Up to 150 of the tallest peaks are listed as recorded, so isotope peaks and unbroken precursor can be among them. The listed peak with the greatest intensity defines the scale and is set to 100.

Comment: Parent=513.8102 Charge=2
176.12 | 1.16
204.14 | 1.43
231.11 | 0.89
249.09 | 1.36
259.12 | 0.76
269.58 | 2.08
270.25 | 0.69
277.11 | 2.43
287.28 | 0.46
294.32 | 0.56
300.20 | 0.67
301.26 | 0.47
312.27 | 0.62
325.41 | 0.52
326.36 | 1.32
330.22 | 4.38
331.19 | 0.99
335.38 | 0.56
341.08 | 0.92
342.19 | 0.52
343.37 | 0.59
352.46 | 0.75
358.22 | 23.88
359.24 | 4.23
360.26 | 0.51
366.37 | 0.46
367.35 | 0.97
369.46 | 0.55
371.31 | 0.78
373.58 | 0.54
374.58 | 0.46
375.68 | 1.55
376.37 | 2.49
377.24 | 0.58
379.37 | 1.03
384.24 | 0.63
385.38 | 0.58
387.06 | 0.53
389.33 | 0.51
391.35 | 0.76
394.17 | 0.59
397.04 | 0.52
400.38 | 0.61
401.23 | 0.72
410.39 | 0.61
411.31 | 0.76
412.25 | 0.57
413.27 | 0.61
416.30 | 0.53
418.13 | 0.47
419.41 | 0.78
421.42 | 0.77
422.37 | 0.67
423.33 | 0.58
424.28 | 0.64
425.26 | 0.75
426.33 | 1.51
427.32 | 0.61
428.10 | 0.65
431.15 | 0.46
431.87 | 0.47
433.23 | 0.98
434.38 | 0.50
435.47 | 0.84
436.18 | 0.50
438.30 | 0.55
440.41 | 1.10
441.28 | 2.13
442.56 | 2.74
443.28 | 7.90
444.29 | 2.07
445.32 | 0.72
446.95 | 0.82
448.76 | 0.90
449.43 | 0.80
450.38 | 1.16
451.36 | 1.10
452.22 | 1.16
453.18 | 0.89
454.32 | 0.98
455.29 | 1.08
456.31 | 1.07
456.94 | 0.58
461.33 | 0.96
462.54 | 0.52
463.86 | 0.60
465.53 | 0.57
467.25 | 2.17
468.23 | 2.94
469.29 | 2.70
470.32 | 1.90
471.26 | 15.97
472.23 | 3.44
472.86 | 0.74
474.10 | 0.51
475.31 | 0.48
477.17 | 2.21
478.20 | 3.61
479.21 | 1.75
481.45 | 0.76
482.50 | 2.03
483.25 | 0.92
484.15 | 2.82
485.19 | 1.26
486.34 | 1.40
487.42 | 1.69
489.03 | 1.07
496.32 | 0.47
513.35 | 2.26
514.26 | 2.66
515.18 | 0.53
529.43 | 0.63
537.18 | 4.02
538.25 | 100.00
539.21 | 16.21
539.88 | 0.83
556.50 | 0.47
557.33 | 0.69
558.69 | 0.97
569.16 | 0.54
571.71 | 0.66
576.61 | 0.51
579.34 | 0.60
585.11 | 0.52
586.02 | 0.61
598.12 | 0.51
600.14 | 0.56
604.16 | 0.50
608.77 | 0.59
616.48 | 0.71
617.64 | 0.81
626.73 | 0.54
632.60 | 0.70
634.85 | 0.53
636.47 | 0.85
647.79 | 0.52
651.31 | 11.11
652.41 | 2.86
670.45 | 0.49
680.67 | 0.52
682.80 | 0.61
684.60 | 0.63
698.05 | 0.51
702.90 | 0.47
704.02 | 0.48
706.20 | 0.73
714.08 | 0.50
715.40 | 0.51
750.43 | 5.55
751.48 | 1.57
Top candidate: EFVLPFLR[+6.0201] (probable)
Mods: a heavy SILAC label on R8
Molecular formula: C45[13C]6H77N11O11
Calculated mass: 1025.6005 Da
Error: +5.2 ppm
Share of listed intensity explained: 58%
Protein's organism: Homo sapiens
Precursor neutral mass: 1025.606 Da
Labelled peaks: 538.25 = y(4), 358.22 = b(3)-18, 539.21 = y(4) iso1, 471.26 = b(4)-18, 651.31 = y(5), 750.43 = y(6), 359.24 = b(3)-18 iso1, 472.23 = b(4)-18 iso1, 652.41 = y(5) iso1, 277.11 = b(2), 441.28 = y(3), 751.48 = y(6) iso1

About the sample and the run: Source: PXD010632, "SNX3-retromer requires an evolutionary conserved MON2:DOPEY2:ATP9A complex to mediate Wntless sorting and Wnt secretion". Organism of origin: Homo sapiens. Experimental condition: strain: RPE-1; material: cell lysate; extract: GFP nanotrap immunoprecipitation; silac channels: GFP (light), GFP-SNX3 (medium), GFP-SNX12 (heavy). Enzyme: trypsin. Precursors were fragmented using CID; instrument: LTQ Orbitrap Velos. Fragment tolerance: 0.5 m/z.